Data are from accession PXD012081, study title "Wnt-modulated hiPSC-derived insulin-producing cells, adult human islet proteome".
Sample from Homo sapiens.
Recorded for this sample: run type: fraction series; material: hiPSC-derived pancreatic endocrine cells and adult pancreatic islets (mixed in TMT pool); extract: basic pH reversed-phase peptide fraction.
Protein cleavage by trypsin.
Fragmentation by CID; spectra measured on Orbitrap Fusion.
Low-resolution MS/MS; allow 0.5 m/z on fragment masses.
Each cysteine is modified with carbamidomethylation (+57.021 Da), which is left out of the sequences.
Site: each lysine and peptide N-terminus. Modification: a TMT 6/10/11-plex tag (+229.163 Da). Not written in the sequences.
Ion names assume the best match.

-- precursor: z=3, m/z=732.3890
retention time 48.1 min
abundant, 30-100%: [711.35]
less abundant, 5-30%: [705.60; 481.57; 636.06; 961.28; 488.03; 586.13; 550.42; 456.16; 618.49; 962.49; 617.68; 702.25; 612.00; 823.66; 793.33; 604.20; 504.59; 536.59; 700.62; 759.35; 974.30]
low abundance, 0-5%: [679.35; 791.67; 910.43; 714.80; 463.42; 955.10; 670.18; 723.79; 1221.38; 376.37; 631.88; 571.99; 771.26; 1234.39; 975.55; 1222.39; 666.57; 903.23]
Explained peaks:
376.37,y1
463.42,y2
481.57,y7++
488.03,b6++
550.42,y3
617.68,b8++
679.35,y4
793.33,y5
910.43,b14++
961.28,y7
974.30,b6
1221.38,y9
1222.39,y9 iso1
1234.39,b8
Match: RM(+15.99)QALEPYPANESSK
Confidence in the match: very strong, 99%
Next best: none
Chemical formula: C89[13C]8H157N23[15N]2O30S; Calculated mass: 2194.1458 Da; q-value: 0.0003; Protein match: mRNA cap guanine-N(7) methyltransferase (RNMT, O43148); Residues: 414-428; Residues the ladder does not order: R1-E6, P7-Y8, P9-A10